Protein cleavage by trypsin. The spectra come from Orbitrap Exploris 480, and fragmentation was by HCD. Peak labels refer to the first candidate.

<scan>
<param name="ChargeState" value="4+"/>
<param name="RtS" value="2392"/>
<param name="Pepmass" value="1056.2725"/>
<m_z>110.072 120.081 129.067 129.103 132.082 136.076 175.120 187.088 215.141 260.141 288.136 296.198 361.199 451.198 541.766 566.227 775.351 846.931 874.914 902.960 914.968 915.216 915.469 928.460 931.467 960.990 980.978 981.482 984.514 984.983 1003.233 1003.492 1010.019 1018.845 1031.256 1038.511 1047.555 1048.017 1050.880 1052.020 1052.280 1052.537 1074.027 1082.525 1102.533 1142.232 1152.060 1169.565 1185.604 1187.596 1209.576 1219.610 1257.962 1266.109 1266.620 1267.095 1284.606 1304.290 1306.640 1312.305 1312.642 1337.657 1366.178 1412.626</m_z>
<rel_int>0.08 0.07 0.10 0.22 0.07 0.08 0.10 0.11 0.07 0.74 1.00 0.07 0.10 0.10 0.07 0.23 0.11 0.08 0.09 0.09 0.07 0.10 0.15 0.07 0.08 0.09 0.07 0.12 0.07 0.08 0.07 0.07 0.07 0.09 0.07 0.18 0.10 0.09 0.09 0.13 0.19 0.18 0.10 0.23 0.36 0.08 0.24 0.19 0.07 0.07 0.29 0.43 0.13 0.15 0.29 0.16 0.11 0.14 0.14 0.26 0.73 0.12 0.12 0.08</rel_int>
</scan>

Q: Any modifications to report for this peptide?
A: No, nothing to report.

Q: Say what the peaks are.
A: 175.120 y1, 928.460 y8, 1082.525 y10, 541.766 y10²⁺, 1169.565 y11, 1284.606 y12, 1412.626 y13, 775.351 y14²⁺, 874.914 y16²⁺, 980.978 y18²⁺, 1102.533 y21²⁺, 1152.060 y22²⁺, 1209.576 y23²⁺, 1266.109 y24²⁺, 1366.178 y26²⁺, 1219.610 y35³⁺, 1257.962 y36³⁺, 1312.305 y37³⁺, 288.136 b2, 451.198 b3, 566.227 b4, 902.960 b16²⁺, 1010.019 b18²⁺, 1038.511 b19²⁺, 1074.027 b20²⁺, 260.141 a2, 1052.020 p-NH3⁴⁺, 129.067 internal-GA, 110.072 imm. H, 136.076 imm. Y, 981.482 y18²⁺+i, 1052.280 p-NH3⁴⁺+i, 1052.537 p-NH3⁴⁺+2i, 1266.620 y24²⁺+i, 1312.642 y37³⁺+i

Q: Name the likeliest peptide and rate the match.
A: TWYDPATEKEAAKSLLDVGADVIAQHQDSPGPQEAAQER
Reliability: 0.99
Alternatives: none found